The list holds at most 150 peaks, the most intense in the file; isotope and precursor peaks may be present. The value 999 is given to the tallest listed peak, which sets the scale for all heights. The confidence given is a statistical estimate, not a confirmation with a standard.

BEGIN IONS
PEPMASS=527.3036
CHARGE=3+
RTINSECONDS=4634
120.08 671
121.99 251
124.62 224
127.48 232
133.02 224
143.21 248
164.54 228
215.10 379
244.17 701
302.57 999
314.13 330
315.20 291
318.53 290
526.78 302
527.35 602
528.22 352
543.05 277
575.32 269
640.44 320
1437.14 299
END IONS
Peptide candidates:
- VDVPTDVDVILVAPK - fairly high, 90%
Modified residues: none | Calculated monoisotopic mass: 1578.8869 Da | Precursor error: +1.3 ppm | Intensity explained: 23% | Cleavages seen: 4 of 14 | From protein: Ketol-acid reductoisomerase, mitochondrial (ASPBRDRAFT_45871, A0A1L9UCW8) | Protein positions: 188-202 | Measured neutral mass: 1578.889 Da
Ion assignments:
b(2)	215.10
y(2)	244.17
y(3)	315.20
y(6)	640.44

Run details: Source organism: Aspergillus brasiliensis CBS 101740. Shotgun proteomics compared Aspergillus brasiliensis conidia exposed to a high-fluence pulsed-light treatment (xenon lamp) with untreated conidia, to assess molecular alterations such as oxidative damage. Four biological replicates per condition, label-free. The sample: strain: CBS 101740; material: conidia; treatment: untreated control; dose: 0 J/cm2. Digest: trypsin. The instrument used was Q Exactive HF.